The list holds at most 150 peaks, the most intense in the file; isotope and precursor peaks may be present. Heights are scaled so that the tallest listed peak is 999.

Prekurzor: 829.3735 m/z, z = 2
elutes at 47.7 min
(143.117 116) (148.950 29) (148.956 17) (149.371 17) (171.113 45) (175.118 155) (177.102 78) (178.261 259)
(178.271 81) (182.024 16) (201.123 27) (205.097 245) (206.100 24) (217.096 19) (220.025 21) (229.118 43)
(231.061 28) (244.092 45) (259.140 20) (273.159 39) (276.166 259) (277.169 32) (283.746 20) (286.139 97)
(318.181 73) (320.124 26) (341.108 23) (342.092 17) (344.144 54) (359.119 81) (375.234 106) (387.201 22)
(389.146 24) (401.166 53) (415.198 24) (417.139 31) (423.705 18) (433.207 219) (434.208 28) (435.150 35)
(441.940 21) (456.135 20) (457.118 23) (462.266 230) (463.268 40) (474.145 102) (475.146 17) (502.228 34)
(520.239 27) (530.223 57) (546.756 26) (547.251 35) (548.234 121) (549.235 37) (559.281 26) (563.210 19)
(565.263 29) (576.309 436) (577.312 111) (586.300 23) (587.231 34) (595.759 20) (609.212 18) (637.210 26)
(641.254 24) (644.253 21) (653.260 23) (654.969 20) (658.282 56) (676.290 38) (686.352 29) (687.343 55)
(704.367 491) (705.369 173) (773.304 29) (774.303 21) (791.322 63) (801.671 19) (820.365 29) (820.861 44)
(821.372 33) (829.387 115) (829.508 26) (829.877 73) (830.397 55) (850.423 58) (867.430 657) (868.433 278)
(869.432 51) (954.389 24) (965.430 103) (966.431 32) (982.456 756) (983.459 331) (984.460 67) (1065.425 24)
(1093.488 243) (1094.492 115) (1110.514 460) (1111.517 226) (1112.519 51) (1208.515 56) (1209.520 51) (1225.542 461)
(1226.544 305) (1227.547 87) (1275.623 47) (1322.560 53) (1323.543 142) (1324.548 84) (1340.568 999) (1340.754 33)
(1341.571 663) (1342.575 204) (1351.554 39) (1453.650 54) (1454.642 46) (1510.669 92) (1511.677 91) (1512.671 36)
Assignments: 143.117 int GI-CO; 171.113 int GI; 175.118 y1; 177.102 a2; 201.123 int VT; 205.097 b2; 206.100 b2 iso1; 229.118 int ID; 231.061 int DD; 244.092 int DQ; 259.140 y2-NH3; 276.166 y2; 277.169 y2 iso1; 286.139 int GID; 318.181 b3; 344.144 int IDD; 359.119 int DDQ; 375.234 y3; 401.166 int GIDD; 415.198 b4-H2O; 433.207 b4; 434.208 b4 iso1; 462.266 y4; 463.268 y4 iso1; 474.145 int DDQD; 475.146 int DDQD iso1; 520.239 a5; 530.223 b5-H2O; 546.756 y9-H2O(2+); 547.251 y9-NH3(2+); 548.234 b5; 549.235 b5 iso1; 559.281 y5-NH3; 576.309 y5; 577.312 y5 iso1; 658.282 b6-H2O; 676.290 b6; 686.352 y6-H2O; 687.343 y6-NH3; 704.367 y6; 705.369 y6 iso1; 773.304 b7-H2O; 774.303 b7-H2O iso1; 791.322 b7; 820.365 precursor-H2O(2+); 820.861 precursor-NH3(2+); 867.430 y7; 868.433 y7 iso1; 869.432 y7 iso2; 954.389 b8; 965.430 y8-NH3; 966.431 y8-NH3 iso1; 982.456 y8; 983.459 y8 iso1; 984.460 y8 iso2; 1093.488 y9-NH3; 1094.492 y9-NH3 iso1; 1110.514 y9; 1111.517 y9 iso1; 1112.519 y9 iso2; 1208.515 y10-NH3; 1209.520 y10-NH3 iso1; 1225.542 y10; 1226.544 y10 iso1; 1227.547 y10 iso2; 1322.560 y11-H2O; 1323.543 y11-NH3; 1324.548 y11-NH3 iso1; 1340.568 y11; 1341.571 y11 iso1; 1342.575 y11 iso2; 1453.650 y12; 1454.642 y12 iso1; 1510.669 y13; 1511.677 y13 iso1; 1512.671 y13 iso2
Peptide call: FGIDDQDYQNSVTR - confident
Elemental formula: C70H104N20O27; Monoisotopic mass: 1656.7380 Da; Error: -3.3 ppm; Explained intensity: 87%; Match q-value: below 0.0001; Protein: 1-phosphatidylinositol-5-phosphate 4-kinase (PIP4K2B, A0A8I5NL29); Stretches of unproven order: none

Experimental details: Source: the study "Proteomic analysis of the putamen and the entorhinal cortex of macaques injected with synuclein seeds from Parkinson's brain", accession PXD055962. Recorded for this sample: organism: Papio (baboon). Enzyme used for proteolysis: trypsin. Run on Orbitrap Fusion Lumos, fragmented with HCD.